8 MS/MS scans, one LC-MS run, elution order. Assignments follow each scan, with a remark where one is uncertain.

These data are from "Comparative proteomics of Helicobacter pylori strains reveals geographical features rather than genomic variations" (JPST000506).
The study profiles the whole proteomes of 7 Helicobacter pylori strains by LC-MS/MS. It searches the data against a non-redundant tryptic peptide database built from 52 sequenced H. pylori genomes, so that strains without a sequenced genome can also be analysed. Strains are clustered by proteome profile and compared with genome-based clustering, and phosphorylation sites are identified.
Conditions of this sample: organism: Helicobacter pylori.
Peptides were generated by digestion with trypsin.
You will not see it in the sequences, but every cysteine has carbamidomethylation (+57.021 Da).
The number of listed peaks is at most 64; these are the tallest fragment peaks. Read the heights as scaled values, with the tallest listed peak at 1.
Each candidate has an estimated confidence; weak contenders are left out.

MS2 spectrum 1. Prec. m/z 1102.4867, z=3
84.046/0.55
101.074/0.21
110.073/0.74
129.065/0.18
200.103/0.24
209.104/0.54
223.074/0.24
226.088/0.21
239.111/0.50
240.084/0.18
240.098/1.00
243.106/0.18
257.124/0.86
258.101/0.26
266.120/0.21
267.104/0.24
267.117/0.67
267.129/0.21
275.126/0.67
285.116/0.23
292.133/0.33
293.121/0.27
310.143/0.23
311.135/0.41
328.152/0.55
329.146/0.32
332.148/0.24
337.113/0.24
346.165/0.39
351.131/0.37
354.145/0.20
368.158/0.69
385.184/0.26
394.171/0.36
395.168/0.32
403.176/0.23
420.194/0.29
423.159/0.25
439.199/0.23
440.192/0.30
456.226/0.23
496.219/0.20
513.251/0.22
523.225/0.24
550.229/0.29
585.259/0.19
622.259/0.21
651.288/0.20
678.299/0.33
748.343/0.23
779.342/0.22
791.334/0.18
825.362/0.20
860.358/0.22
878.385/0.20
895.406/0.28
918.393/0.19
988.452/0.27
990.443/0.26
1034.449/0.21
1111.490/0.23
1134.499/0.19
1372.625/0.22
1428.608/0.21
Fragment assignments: no assignments
Peptide matches: unknown

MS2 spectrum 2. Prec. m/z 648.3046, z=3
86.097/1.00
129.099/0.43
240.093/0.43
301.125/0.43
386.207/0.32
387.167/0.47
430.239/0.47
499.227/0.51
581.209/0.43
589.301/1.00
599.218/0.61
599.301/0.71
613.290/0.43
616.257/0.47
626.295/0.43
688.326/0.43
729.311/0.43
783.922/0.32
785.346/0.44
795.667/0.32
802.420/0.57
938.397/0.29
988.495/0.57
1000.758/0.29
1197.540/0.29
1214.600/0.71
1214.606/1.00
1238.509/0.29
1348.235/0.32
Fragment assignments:
589.30  y5
802.42  y7
988.50  y8
1214.60  y10
729.31  b7
1197.54  y10-NH3
599.22  b6-NH3
938.40  b9-NH3
1238.51  b11-NH3
86.10  Imm-L/I
Peptide matches:
#1 NNSNDALPEWNVQEQGK (probable, 90%)
Mods: none; Molecular formula: C81H123N25O31; Precursor mass error: +5.3 ppm; Cleavages seen: 4 of 16; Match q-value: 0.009

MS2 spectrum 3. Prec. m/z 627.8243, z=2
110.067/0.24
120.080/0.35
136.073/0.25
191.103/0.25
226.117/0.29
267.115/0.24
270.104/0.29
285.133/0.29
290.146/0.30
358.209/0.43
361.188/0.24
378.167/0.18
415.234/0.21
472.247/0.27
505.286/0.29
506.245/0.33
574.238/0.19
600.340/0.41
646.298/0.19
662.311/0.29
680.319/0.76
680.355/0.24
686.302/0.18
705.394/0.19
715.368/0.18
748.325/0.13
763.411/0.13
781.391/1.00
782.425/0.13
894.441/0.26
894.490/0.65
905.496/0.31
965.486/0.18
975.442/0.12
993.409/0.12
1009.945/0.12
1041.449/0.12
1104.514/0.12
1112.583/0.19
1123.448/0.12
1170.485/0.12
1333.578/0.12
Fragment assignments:
680.32  y6
894.44  y8
965.49  y9
1112.58  y10
290.15  b3
361.19  b4
662.31  y6-H2O
270.10  internal PGD
120.08  Imm-F
136.07  Imm-Y
Peptide matches:
#1 AAFALTPGDYTK (probable, 90%)
Mods: none; Molecular formula: C58H87N13O18; Precursor mass error: +3.9 ppm; Cleavages seen: 4 of 11; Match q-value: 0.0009

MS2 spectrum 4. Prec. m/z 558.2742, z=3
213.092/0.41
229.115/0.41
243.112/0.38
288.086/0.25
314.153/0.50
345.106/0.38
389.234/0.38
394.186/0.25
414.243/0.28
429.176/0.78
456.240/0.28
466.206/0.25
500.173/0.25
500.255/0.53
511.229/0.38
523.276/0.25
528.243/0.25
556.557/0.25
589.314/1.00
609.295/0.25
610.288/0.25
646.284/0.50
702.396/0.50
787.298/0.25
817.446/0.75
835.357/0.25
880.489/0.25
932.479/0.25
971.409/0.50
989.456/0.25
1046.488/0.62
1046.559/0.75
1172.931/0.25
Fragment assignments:
389.23  y3
589.31  y5
702.40  y6
817.45  y7
1046.49  y10
243.11  b3
429.18  b5
528.24  b6
971.41  b11
609.30  b7-H2O
610.29  b7-NH3
345.11  internal GGDD
Peptide matches:
#1 NAGADVVGGDDLAEEIK (confident, 99%)
Mods: none; Molecular formula: C69H113N19O29; Precursor mass error: +3.4 ppm; Cleavages seen: 8 of 16; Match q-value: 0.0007

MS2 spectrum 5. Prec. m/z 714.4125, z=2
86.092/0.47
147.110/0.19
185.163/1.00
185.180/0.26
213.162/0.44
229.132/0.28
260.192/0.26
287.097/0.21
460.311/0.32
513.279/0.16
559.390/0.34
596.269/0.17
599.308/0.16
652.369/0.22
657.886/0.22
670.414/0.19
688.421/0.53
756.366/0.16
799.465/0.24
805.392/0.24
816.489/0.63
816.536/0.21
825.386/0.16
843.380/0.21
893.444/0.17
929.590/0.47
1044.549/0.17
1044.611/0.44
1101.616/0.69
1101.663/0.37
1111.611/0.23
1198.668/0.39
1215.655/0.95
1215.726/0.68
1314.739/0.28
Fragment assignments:
260.19  y2
460.31  y4
559.39  y5
688.42  y6
816.49  y7
1044.61  y9
1101.62  y10
1215.66  y11
1314.74  y12
213.16  b2
670.41  y6-H2O
799.47  y7-NH3
185.16  a2
287.10  internal NGD
Peptide matches:
#1 LVNGDLQEVSLLK (confident, 99%)
Mods: none; Molecular formula: C63H110N16O21; Precursor mass error: +5.1 ppm; Cleavages seen: 9 of 12; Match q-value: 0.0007

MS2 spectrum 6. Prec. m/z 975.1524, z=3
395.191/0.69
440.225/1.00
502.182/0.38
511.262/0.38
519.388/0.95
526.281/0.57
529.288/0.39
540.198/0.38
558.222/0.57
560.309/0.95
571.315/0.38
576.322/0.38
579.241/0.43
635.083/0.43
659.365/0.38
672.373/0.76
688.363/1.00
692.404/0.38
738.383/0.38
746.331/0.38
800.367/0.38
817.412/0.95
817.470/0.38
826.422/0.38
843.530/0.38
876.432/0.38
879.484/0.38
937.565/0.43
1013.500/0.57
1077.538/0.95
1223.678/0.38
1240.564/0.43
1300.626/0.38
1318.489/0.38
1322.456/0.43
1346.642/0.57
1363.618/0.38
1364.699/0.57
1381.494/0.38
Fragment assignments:
560.31  y5
688.36  y6
817.41  y7
1077.54  y9
571.32  b5
1346.64  y12-H2O
Peptide matches:
#1 TIENITTSIQGVSSQSEAM[Oxidation]IEQGQDIK (possible, 60%)

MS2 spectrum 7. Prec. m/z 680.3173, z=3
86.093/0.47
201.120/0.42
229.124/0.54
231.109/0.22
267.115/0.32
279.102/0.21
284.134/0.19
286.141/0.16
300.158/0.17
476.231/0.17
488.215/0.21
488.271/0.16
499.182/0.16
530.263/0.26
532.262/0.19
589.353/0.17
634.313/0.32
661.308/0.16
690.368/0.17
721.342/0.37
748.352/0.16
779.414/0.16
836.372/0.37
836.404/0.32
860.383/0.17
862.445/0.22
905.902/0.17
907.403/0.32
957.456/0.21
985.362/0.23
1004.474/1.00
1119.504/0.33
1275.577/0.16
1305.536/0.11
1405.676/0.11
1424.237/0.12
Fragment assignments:
634.31  y5
721.34  y6
836.37  y7
907.40  y8
1004.47  y9
1119.50  y10
905.90  y17²⁺
229.12  b2
300.16  b3
661.31  b6-H2O
201.12  a2
286.14  internal GID
Peptide matches:
#1 DIAMTFAGIDPADSEEQTK (probable, 90%)
Mods: none; Molecular formula: C86H135N21O34S; Precursor mass error: +4.9 ppm; Cleavages seen: 8 of 18; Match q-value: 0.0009

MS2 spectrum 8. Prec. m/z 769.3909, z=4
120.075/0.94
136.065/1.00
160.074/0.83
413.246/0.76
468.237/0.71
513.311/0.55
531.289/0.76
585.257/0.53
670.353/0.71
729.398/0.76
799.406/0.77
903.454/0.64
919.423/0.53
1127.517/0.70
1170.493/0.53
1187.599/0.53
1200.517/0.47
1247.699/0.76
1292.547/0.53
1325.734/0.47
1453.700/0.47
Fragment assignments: no assignments
Peptide matches: none found